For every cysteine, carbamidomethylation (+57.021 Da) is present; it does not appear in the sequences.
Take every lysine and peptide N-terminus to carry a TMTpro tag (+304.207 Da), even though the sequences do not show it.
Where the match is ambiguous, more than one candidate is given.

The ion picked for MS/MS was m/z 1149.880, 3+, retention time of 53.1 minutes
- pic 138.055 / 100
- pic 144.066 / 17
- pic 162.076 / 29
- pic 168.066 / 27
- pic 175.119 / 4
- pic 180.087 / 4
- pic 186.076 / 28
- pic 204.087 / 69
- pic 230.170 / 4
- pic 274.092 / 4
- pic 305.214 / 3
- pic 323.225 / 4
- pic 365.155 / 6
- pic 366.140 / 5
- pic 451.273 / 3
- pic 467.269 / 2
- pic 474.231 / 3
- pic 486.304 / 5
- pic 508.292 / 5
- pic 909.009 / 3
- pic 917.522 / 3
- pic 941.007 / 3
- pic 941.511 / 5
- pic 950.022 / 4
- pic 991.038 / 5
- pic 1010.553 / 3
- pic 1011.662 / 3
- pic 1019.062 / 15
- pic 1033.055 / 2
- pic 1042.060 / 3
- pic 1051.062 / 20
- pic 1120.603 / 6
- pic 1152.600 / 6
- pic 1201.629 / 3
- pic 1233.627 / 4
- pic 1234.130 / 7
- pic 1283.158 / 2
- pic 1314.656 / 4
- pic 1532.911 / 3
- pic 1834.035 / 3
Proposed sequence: M(+15.99)IENGSLSFLPTLR, glycosylated (about 1550 Da of glycan, composition uncertain) (very likely, 90%)
Observed mass: 3446.618 Da
Marked peaks: 138.055 oxonium HexNAc fragment, 144.066 oxonium HexNAc fragment, 168.066 oxonium HexNAc-2H2O, 175.119 y1, 186.076 oxonium HexNAc-H2O, 204.087 oxonium HexNAc, 305.214 tag ion, 366.140 oxonium HexHexNAc, 486.304 y4, 508.292 y9-H2O(2+), 1051.062 Y1(2+), 1152.600 b8, 1233.627 Y3(2+), 1234.130 Y3(2+) isotope, 1314.656 Y4(2+)

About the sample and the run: In terms of species, the sample is from Homo sapiens. Recorded for this sample: material: aortic valve leaflet; extract: guanidine HCl extract, glycopeptide enriched (HILIC-Z); multiplexed groups: control valve, noncalcified and calcified regions of diseased valve, pooled reference. Digested with trypsin. Peptides were fragmented with HCD and the spectra were recorded on Orbitrap Ascend.